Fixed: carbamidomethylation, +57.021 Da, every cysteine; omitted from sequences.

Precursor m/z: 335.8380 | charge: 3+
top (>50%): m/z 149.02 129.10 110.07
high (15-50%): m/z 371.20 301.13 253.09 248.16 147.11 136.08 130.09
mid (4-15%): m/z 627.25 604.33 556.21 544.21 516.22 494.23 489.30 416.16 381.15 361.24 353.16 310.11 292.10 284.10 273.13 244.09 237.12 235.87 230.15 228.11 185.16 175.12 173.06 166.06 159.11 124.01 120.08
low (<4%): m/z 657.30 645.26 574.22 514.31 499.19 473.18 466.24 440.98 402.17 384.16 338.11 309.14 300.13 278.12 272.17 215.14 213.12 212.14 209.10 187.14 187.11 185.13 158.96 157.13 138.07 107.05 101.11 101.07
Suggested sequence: TYHDGAITK
Chance of being right: 0.99
Close rivals: -
Molecular formula: C44H68N12O15
Calculated monoisotopic mass: 1004.4927 Da
Error: -0.5 ppm
Protein: Complement factor D (Cfd, P32038)
Protein's organism: Rattus norvegicus
Assigned peaks:
| m/z | ion |
|---|---|
| 147.11 | y1 |
| 248.16 | y2 |
| 361.24 | y3 |
| 489.30 | y5 |
| 604.33 | y6 |
| 371.20 | y7++ |
| 402.17 | b3 |
| 574.22 | b5 |
| 645.26 | b6 |
| 129.10 | y1-H2O |
| 130.09 | y1-NH3 |
| 230.15 | y2-H2O |
| 384.16 | b3-H2O |
| 499.19 | b4-H2O |
| 556.21 | b5-H2O |
| 627.25 | b6-H2O |
| 237.12 | a2 |
| 157.13 | int. AI-CO |
| 173.06 | int. DG |
| 185.13 | int. AI |
| 187.14 | int. IT-CO |
| 215.14 | int. IT |
| 244.09 | int. DGA |
| 253.09 | int. HD |
| 273.13 | int. YH-CO |
| 301.13 | int. YH |
| 310.11 | int. HDG |
| 381.15 | int. HDGA |
| 416.16 | int. YHD |
| 473.18 | int. YHDG |
| 101.11 | K immonium |
| 110.07 | H immonium |
| 136.08 | Y immonium |

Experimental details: Taxonomy: Rattus norvegicus. The sample: method: nanoLC-MS/MS, data-dependent acquisition, label-free. The peptides result from digestion with trypsin.